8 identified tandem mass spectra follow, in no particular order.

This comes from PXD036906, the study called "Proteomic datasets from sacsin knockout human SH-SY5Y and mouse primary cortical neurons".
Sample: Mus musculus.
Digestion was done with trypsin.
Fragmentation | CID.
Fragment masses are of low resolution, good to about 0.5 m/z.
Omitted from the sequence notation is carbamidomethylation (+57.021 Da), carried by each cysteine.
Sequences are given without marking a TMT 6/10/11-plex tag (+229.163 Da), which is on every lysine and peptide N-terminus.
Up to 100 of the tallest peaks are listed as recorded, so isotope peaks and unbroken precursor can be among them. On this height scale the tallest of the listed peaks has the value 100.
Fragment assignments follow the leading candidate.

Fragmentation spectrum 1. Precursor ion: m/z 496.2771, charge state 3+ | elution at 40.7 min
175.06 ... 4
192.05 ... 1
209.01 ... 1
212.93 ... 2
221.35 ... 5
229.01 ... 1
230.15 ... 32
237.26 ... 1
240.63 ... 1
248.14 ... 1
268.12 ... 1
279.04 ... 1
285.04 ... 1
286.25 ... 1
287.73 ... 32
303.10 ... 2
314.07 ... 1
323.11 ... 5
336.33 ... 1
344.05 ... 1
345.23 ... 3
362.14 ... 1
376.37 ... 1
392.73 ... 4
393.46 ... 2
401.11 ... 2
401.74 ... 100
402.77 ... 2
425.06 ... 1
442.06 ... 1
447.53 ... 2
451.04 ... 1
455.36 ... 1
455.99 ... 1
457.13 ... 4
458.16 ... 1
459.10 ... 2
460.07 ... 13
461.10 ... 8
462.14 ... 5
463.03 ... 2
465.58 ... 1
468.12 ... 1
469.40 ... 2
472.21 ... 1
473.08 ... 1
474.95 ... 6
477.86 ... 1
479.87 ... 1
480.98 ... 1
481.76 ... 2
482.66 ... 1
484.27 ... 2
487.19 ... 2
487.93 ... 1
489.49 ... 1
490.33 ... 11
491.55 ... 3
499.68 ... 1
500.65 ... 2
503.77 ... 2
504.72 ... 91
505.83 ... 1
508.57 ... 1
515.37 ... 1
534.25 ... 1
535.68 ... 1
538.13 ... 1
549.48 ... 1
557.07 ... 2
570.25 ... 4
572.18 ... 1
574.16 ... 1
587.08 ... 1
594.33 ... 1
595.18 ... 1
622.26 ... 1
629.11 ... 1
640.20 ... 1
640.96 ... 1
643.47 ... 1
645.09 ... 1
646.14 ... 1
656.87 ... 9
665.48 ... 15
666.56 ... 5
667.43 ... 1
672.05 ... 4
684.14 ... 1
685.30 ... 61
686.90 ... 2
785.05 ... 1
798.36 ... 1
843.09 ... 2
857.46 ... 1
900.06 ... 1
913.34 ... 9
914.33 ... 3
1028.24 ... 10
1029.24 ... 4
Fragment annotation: y1 +R = 175.06 | y3²⁺ +QR = 230.15 | y4²⁺ +D = 287.73 | y5²⁺ +D = 345.23 | y6²⁺ +L = 401.74 | b2 +NL = 457.13 | b3 +I = 570.25 | b4 +D = 685.30 | b6 +LD = 913.34 | b7 +D = 1028.24 | b9²⁺ +QR = 656.87 | y6-H2O²⁺ = 392.73 | parent-H2O³⁺ = 490.33 | b2+i = 458.16 | b6+i = 914.33 | b7+i = 1029.24
ID: NLIDLDDQRR, very strong
Modifications: only the fixed ones
Neutral mass: 1485.809 Da
Residues the ladder does not order: N1-L2, Q8-R9

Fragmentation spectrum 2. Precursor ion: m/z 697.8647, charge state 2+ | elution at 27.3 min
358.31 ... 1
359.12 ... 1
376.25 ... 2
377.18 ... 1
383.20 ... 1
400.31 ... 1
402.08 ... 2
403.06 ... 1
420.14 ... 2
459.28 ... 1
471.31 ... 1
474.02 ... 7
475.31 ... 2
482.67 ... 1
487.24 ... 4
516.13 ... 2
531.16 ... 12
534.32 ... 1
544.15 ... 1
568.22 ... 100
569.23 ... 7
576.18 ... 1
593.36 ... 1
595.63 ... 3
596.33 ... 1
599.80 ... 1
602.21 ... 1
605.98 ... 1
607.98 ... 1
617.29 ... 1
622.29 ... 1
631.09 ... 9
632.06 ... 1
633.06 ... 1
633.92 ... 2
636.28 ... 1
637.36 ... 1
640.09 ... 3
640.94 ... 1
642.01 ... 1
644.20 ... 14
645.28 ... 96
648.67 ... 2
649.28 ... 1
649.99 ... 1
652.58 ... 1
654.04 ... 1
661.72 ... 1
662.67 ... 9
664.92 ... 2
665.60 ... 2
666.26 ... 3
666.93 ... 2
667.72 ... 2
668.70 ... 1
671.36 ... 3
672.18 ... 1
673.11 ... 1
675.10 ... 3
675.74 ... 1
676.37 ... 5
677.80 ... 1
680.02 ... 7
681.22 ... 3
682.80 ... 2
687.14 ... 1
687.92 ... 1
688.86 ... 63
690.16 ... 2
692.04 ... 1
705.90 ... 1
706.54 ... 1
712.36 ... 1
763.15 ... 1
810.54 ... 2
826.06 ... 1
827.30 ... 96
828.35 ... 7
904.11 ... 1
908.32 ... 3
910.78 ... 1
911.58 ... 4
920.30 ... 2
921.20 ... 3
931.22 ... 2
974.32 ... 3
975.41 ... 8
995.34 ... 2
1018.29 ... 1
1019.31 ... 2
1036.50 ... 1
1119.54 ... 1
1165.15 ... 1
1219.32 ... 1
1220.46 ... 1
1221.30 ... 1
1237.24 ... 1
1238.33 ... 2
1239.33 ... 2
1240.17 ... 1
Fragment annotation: y5 = 568.22 | y9 = 908.32 | b2 +QE = 487.24 | b6 = 827.30 | y6-NH3 = 666.26 | a3 = 516.13 | parent-H2O²⁺ = 688.86 | y5+i = 569.23 | b6+i = 828.35
ID: QEGPADPAPQR, strong
Modifications: only the fixed ones
Neutral mass: 1393.715 Da
Residues the ladder does not order: Q1-E2, G3-D6, P7-R11

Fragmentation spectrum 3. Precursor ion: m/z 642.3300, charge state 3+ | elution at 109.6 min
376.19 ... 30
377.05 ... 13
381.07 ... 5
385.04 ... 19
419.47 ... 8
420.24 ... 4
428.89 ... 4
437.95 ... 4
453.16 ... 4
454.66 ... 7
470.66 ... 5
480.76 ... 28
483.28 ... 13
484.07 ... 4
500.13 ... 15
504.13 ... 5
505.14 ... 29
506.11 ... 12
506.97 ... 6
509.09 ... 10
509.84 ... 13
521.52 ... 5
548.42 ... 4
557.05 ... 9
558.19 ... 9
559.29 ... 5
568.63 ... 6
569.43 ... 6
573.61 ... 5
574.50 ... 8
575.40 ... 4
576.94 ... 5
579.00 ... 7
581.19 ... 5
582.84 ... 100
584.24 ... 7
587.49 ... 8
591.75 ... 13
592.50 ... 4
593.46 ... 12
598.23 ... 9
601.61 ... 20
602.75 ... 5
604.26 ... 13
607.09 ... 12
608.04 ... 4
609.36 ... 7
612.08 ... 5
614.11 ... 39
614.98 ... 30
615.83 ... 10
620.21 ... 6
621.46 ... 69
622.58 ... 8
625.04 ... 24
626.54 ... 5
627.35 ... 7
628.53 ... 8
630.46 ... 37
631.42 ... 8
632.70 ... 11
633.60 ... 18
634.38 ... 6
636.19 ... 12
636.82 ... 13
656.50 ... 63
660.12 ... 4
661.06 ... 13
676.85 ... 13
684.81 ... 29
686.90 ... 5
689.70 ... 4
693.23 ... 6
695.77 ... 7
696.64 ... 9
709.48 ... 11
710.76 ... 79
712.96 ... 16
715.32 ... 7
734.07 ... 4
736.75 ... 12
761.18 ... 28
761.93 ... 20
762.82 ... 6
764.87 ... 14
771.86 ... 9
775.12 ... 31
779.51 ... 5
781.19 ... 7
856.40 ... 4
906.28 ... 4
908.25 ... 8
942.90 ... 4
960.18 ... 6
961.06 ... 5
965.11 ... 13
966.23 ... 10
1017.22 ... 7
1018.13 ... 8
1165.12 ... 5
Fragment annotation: y3 +PLR = 385.04 | y4 +D = 500.13 | y5 +G = 557.05 | y6 +G = 614.11 | y7 +F = 761.18 | y7²⁺ = 381.07 | y8 +F = 908.25 | y8²⁺ = 454.66 | y9²⁺ +G = 483.28 | y12²⁺ +ENI = 661.06 | b3 +WTS = 604.26 | b7²⁺ = 509.09 | b8²⁺ +F = 582.84 | b9²⁺ +F = 656.50 | b10²⁺ +G = 684.81 | b12-H2O²⁺ = 761.93 | parent-H2O³⁺ = 636.19
ID: WTSENIGFFGGDPLR, strong
Modifications: only the fixed ones
Neutral mass: 1923.968 Da
Residues the ladder does not order: W1-S3, E4-I6, P13-R15

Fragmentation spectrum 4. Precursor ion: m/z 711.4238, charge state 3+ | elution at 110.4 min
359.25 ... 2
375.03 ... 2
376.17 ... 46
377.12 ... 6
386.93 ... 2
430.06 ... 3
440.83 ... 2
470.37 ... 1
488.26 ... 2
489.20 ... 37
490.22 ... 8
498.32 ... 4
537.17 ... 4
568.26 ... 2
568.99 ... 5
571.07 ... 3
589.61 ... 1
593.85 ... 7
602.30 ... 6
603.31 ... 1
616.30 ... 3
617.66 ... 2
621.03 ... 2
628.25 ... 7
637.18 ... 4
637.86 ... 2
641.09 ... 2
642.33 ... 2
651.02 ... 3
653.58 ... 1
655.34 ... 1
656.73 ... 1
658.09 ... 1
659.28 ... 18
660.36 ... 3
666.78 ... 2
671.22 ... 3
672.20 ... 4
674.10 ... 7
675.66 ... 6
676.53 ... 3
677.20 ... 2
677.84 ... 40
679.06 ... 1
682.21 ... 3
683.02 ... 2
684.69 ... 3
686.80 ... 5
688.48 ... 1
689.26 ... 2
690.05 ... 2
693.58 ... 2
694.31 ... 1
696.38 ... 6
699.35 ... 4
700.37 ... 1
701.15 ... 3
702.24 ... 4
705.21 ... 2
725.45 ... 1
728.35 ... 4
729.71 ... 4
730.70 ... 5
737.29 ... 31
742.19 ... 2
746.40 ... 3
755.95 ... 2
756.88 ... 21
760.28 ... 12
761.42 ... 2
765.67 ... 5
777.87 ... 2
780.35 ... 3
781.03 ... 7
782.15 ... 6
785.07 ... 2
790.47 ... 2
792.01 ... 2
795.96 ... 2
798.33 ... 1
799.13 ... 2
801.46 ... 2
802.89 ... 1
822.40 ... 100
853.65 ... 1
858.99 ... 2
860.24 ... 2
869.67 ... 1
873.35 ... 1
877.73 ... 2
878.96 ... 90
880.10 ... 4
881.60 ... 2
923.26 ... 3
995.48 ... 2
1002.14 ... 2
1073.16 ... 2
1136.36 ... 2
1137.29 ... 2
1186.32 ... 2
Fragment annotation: y1 +K = 376.17 | y2 +L = 489.20 | y3 +I = 602.30 | y4 +G = 659.28 | y5 +T = 760.28 | b8²⁺ = 537.17 | b10²⁺ +LS = 637.18 | b12²⁺ +VT = 737.29 | b14²⁺ +GI = 822.40 | b15²⁺ +L = 878.96 | y4-NH3 = 642.33 | b11-H2O²⁺ = 677.84 | b13-H2O²⁺ = 756.88 | y1+i = 377.12 | y2+i = 490.22 | y3+i = 603.31 | y4+i = 660.36 | y5+i = 761.42
ID: TQEDTVVALSVTGILK, very strong
Modifications: only the fixed ones
Neutral mass: 2131.250 Da
Residues the ladder does not order: T1-A8, L9-S10

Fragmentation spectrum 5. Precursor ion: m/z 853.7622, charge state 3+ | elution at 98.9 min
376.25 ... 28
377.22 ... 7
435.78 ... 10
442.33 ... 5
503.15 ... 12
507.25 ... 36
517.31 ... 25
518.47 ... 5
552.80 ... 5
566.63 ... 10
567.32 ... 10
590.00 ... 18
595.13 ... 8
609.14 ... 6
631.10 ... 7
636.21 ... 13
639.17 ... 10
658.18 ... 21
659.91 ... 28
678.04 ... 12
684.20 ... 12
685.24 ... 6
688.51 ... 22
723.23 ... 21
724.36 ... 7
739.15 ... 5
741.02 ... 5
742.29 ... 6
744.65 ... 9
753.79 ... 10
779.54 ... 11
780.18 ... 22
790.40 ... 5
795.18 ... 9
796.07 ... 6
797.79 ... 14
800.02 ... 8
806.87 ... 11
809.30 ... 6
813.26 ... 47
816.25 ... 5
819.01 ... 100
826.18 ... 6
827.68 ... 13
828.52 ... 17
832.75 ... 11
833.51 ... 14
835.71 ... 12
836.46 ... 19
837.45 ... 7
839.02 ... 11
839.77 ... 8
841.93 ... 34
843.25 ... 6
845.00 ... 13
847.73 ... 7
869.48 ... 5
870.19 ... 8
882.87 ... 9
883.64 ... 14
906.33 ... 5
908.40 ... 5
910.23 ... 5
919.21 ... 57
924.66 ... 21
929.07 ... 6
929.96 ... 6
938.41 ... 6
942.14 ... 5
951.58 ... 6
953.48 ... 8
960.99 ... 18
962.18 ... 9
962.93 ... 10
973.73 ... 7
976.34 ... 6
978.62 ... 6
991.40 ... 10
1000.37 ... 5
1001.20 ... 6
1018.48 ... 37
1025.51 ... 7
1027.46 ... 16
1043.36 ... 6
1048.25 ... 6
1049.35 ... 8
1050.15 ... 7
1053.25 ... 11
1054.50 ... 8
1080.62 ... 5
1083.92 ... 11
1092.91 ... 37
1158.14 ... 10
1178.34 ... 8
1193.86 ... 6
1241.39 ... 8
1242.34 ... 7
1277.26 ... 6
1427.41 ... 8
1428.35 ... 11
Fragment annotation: y1 +K = 376.25 | y2 +M = 507.25 | y3 +E = 636.21 | y4 +S = 723.23 | y15²⁺ = 951.58 | b2 +VL = 442.33 | b4 +SE = 658.18 | b12²⁺ = 744.65 | b13²⁺ +A = 780.18 | b15²⁺ +FM = 919.21 | b18²⁺ +SEM = 1092.91 | y1+i = 377.22 | y4+i = 724.36
ID: VLSEPSSQDSLDAFMSEMK, strong
Modifications: only the fixed ones
Neutral mass: 2558.265 Da
Residues the ladder does not order: V1-L2, S3-E4, P5-D12, F14-M15

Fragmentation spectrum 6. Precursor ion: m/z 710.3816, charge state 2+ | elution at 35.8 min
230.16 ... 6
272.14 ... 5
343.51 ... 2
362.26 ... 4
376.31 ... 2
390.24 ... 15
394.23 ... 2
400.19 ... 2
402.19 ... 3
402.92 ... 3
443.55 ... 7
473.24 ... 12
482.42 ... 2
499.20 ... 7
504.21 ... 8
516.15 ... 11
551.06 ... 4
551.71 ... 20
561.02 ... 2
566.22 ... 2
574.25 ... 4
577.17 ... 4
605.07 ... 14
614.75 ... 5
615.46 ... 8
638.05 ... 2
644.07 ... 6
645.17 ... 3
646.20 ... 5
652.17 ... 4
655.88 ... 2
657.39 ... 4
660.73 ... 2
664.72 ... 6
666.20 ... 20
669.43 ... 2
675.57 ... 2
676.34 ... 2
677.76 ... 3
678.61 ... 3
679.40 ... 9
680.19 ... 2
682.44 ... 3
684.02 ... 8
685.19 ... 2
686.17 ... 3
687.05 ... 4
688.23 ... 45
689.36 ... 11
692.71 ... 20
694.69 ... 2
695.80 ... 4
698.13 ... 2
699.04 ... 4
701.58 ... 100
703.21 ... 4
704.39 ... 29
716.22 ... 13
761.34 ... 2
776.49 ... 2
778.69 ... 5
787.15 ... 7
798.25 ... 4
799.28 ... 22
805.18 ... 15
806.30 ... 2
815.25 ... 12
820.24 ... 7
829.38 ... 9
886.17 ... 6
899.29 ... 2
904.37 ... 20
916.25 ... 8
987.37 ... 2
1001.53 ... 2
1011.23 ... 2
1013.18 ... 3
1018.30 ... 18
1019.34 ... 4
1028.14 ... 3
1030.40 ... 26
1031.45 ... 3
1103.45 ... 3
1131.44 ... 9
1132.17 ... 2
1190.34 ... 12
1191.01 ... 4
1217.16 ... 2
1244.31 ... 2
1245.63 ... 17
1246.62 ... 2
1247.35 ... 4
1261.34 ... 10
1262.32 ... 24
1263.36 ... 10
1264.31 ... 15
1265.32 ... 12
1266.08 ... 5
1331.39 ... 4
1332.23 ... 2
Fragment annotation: y3 +LNR = 402.19 | y4 +N = 516.15 | y6 +TV = 716.22 | y7 +V = 815.25 | y8 +T = 916.25 | y9 +N = 1030.40 | b1 +C = 390.24 | b2 +N = 504.21 | b3 +T = 605.07 | b4 +V = 704.39 | b5 +T = 805.18 | b6 +V = 904.37 | b7 +N = 1018.30 | b8 +L = 1131.44 | b9 +N = 1245.63 | y4-NH3 = 499.20 | y7-NH3 = 798.25 | b4-H2O = 686.17 | b4-NH3 = 687.05 | b5-H2O = 787.15 | a3 = 577.17 | a4 = 676.34 | parent-H2O²⁺ = 701.58 | b5+i = 806.30 | b7+i = 1019.34 | y9+i = 1031.45 | b9+i = 1246.62
ID: CNTVTVNLNR, very strong
Modifications: only the fixed ones
Neutral mass: 1418.749 Da
Residues the ladder does not order: none

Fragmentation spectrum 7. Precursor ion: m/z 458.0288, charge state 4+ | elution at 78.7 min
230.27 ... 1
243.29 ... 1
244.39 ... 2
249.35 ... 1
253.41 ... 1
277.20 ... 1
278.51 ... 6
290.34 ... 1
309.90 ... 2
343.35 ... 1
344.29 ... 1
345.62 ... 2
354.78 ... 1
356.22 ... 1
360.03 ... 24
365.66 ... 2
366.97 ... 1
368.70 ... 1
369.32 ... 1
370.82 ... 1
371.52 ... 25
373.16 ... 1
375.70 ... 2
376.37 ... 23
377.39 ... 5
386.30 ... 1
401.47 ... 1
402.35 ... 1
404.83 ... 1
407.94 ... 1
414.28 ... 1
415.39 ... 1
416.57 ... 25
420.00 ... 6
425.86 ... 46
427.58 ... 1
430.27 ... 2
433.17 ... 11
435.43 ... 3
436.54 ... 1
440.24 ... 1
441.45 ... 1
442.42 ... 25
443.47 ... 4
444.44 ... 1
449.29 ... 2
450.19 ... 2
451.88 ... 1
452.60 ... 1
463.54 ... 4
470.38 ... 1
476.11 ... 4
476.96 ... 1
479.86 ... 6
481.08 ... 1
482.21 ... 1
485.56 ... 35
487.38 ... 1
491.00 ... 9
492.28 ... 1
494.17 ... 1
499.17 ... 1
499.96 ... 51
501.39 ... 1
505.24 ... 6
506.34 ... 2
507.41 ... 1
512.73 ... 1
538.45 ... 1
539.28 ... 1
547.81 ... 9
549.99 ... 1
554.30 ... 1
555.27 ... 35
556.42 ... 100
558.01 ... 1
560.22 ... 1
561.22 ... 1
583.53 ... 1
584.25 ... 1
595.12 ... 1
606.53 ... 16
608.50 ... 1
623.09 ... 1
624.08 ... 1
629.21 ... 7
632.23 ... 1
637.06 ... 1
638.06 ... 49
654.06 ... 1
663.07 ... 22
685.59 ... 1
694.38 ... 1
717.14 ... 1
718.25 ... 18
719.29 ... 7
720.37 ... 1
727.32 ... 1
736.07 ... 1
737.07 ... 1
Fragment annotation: y1 +K = 376.37 | y2 +E = 505.24 | y5²⁺ +HNL = 435.43 | y6²⁺ +E = 499.96 | y7²⁺ +L = 556.42 | y7³⁺ = 371.52 | y8²⁺ +Y = 638.06 | y8³⁺ = 425.86 | b2 +LV = 442.42 | b3 +L = 555.27 | b5²⁺ +YL = 416.57 | b8²⁺ +EHN = 606.53 | b9²⁺ +L = 663.07 | b4 or b10-H2O²⁺ = 718.25 | y1+i = 377.39 | b2+i = 443.47 | y2+i = 506.34
ID: LVLYLEHNLEK, very strong
Modifications: only the fixed ones
Neutral mass: 1828.086 Da
Residues the ladder does not order: L1-V2, H7-N8

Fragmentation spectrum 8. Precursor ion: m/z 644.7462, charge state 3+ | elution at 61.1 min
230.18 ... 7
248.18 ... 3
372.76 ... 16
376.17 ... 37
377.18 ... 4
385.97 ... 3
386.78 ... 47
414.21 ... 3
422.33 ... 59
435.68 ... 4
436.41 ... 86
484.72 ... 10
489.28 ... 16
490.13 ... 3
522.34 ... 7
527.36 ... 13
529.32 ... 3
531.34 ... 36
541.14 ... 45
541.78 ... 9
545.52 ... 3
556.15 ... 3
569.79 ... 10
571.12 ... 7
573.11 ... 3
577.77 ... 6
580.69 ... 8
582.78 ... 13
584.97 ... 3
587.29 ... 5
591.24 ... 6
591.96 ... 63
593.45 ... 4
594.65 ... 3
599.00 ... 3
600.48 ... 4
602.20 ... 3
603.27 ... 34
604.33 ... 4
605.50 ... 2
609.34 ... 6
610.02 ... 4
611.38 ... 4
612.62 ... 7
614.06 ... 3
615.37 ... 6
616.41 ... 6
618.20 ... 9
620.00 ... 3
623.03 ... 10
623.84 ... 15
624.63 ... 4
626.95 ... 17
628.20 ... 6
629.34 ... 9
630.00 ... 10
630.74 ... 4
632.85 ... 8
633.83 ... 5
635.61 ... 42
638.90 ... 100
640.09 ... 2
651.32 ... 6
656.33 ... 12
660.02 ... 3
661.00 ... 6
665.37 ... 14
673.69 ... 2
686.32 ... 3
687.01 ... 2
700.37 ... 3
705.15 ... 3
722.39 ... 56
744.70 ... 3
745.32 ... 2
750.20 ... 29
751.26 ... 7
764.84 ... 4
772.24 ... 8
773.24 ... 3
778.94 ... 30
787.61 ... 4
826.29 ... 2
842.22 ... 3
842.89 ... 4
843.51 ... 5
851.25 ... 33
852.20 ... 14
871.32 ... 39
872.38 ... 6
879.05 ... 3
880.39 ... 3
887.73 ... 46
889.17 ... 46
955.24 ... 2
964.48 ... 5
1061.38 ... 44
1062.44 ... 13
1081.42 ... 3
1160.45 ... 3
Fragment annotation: y1 +K = 376.17 | y2 +I = 489.28 | y3 +N = 603.27 | y4 +F = 750.20 | y5 +T = 851.25 | y7 +PL = 1061.38 | y7²⁺ = 531.34 | y8 +V = 1160.45 | y8²⁺ = 580.69 | b1 +K = 587.29 | b3 +GQ = 772.24 | b3²⁺ = 386.78 | b4 +V = 871.32 | b4²⁺ = 436.41 | b5²⁺ +P = 484.72 | b6 +L = 1081.42 | b6²⁺ = 541.14 | b7²⁺ +T = 591.96 | b8²⁺ +F = 665.37 | b9²⁺ +N = 722.39 | b10²⁺ +I = 778.94 | b7-H2O²⁺ = 582.78 | b8-H2O²⁺ = 656.33 | parent-H2O³⁺ = 638.90 | y1+i = 377.18 | y2+i = 490.13 | y3+i = 604.33 | y4+i = 751.26 | b3+i = 773.24 | y5+i = 852.20 | b4+i = 872.38 | y7+i = 1062.44
ID: KGQVPLTFNIK, very strong
Modifications: only the fixed ones
Neutral mass: 1931.217 Da
Residues the ladder does not order: G2-Q3